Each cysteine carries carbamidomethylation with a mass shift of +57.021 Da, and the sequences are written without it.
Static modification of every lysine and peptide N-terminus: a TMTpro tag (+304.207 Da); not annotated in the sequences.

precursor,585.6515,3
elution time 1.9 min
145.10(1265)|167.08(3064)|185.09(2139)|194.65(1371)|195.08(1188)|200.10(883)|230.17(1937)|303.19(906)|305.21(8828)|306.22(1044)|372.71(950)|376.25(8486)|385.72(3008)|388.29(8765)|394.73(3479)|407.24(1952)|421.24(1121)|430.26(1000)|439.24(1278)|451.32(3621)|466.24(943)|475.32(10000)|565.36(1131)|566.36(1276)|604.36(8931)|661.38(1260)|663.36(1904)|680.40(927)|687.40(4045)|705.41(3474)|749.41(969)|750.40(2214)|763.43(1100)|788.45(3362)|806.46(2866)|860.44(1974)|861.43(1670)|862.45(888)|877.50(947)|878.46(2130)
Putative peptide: not identified

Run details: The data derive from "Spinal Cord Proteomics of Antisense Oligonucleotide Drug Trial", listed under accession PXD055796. Sample species: Homo sapiens. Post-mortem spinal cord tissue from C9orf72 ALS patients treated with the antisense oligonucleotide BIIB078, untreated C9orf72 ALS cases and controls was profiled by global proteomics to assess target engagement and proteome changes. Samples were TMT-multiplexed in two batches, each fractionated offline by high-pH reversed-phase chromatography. Sample details: run type: fraction series; material: spinal cord tissue; extract: high-pH reversed-phase peptide fraction; fraction: 60. Proteolytic enzyme: trypsin. How were the spectra acquired? On Orbitrap Astral, using HCD.